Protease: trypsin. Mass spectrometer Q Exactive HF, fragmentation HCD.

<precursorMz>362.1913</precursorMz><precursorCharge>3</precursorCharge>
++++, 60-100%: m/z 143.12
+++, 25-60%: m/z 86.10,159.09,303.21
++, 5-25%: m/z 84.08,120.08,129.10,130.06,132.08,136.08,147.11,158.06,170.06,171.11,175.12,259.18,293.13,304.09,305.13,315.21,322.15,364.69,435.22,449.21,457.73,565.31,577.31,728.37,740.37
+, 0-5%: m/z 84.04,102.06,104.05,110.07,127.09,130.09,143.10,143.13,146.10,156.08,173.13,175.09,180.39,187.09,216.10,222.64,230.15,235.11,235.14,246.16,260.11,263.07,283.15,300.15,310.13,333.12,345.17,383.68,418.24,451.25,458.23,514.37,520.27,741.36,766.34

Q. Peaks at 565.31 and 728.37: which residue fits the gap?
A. With a residue mass of 163.06, tyrosine (Y) matches the gap of 163.06.

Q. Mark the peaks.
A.
- 84.08: immonium K-NH3
- 86.10: immonium L/I
- 120.08: immonium F
- 136.08: immonium Y
- 143.12: a2
- 159.09: immonium W
- 171.11: b2
- 175.12: y1
- 303.21: y2
- 364.69: y5(2+)
- 418.24: y3
- 449.21: y6-NH3(2+)
- 457.73: y6(2+)
- 565.31: y4
- 728.37: y5

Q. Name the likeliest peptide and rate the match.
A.
1. GIWYFDKR 0.99

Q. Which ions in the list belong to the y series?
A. y1, y2, y3, y4, y5 and y6.

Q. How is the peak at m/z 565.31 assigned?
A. At m/z 565.31 the ion is y4, which denotes the last 4 residues (FDKR), charge 1+.

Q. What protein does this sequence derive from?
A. Protein involved in gliding motility GldN (SAMN05192540_0619, A0A1H4JX96, Maribacter dokdonensis), residues 171 to 178; the same sequence is also encoded elsewhere (other genes: 1).

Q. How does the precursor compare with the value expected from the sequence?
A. With a calculated m/z of 362.1907, the error comes to +1.8 ppm.